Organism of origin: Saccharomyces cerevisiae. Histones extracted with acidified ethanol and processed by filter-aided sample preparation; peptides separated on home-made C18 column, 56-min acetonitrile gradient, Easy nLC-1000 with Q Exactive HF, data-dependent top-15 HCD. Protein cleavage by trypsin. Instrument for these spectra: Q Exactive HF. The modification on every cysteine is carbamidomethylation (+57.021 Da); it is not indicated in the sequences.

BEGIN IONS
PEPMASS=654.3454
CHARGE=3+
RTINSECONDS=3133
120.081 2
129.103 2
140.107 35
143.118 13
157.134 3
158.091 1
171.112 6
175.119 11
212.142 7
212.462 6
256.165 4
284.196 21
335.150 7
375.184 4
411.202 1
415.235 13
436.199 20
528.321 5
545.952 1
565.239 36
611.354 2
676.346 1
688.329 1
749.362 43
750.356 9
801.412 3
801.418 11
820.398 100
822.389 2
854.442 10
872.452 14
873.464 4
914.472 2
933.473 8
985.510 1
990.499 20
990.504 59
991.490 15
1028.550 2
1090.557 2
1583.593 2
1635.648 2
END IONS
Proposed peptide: VK(prop)MLTGDAVGIAK(prop)ETCR, probability 0.90
Formula: C83H145N23O27S2 | Calculated mass: 1960.0122 Da | Precursor error: +1.1 ppm | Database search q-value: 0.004 | Protein: Plasma membrane ATPase 1 (PMA1, P05030) | Location: 554-570 | Taxon: Saccharomyces cerevisiae | Residues whose order the peaks leave open: V1-K2, T5-D7
Assignments:
- y6, 820.398
- y8, 990.504
- y5, 749.362
- y4, 565.239
- b2, 284.196
- y3, 436.199
- b8, 872.452
- b3, 415.235
- internal AV-28, 143.118
- y1, 175.119
- b7, 801.418
- b8-18, 854.442
- y7, 933.473
- y2, 335.150
- internal AV, 171.112
- b4, 528.321
- internal AK(prop), 256.165
- y5^2+, 375.184
- b10, 1028.550
- b5-18, 611.354
- y1-17, 158.091